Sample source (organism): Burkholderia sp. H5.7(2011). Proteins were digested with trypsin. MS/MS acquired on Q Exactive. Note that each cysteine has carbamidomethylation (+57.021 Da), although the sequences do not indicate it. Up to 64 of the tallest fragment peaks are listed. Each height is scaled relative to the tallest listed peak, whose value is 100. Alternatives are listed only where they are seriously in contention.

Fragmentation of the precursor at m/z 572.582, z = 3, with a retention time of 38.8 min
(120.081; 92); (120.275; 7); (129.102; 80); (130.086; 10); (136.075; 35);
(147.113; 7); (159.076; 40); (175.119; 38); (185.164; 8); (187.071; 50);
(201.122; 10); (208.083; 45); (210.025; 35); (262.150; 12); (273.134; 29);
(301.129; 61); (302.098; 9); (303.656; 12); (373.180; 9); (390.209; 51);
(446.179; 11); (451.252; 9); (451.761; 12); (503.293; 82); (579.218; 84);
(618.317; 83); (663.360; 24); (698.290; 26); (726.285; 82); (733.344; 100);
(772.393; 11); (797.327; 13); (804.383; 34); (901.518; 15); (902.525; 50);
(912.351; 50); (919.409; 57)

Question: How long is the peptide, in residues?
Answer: 14 residues long.

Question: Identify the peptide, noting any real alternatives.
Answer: HYYDFADADDLQSR
Confidence in the match: confident

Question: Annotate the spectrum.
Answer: imm. F (120.081); imm. Y (136.075); internal AD-CO (159.076); y1 (175.119); internal AD (187.071); y2 (262.150); a2 (273.134); b2 (301.129); internal DAD (302.098); y3-NH3 (373.180); y3 (390.209); b3-H2O (446.179); y4 (503.293); b4 (579.218); y5 (618.317); a5 (698.290); b5 (726.285); y6 (733.344); b6 (797.327); y7 (804.383); b7 (912.351); y8 (919.409)

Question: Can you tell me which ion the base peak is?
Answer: Ion y6 is the peak at m/z 733.344: the last 6 residues (DDLQSR), charge 1+.

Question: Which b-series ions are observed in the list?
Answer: b2, b4, b5, b6 and b7.

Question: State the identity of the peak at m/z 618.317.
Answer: The ion y5 gives the peak at m/z 618.317; it corresponds to the last 5 residues (DLQSR), charge 1+.